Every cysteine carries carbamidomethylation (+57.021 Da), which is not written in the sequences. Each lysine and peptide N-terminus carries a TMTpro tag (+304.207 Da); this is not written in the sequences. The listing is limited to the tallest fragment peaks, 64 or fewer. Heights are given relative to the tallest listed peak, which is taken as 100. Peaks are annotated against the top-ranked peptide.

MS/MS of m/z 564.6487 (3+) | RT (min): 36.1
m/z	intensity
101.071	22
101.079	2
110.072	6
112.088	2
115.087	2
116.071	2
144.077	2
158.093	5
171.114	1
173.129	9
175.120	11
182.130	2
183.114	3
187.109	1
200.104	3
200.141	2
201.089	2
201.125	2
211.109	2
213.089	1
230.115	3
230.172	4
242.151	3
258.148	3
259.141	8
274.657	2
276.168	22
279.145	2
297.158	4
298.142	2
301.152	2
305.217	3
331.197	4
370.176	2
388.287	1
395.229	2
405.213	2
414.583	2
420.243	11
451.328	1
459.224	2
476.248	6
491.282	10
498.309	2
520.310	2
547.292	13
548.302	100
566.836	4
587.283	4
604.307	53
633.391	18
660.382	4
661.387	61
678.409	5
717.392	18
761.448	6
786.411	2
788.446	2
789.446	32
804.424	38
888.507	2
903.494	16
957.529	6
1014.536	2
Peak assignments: 101.071 (imm. Q), 112.088 (imm. R-NH3), 158.093 (y1-NH3), 171.114 (int(GL)), 173.129 (int(SL-CO)), 175.120 (y1), 183.114 (int(SL-H2O)), 187.109 (int(VS)), 200.104 (int(GAA)), 201.089 (int(AE)), 201.125 (int(SL)), 230.115 (y4-NH3^2), 242.151 (int(LQ)), 258.148 (int(SLG)), 259.141 (y2-NH3), 276.168 (y2), 305.217 (tag ion), 405.213 (y3), 420.243 (b1), 459.224 (y4-NH3), 476.248 (y4), 491.282 (b2), 520.310 (a3), 548.302 (b3), 587.283 (y6-NH3), 604.307 (y6), 633.391 (a4), 661.387 (b4), 717.392 (y7), 761.448 (a5), 786.411 (y8-H2O), 789.446 (b5), 804.424 (y8), 888.507 (b6), 903.494 (y9), 957.529 (b7-H2O)
What it could be:
  DAGLQVSLGAAETR, firm, 99%
Modified residues: only the fixed ones | Mass error: +4.0 ppm | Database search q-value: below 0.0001 | Protein's organism: Mus musculus

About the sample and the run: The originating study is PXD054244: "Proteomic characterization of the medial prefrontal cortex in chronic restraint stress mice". Source organism: Mus musculus. Enzyme: trypsin. Instrument for these spectra: Orbitrap Fusion Lumos.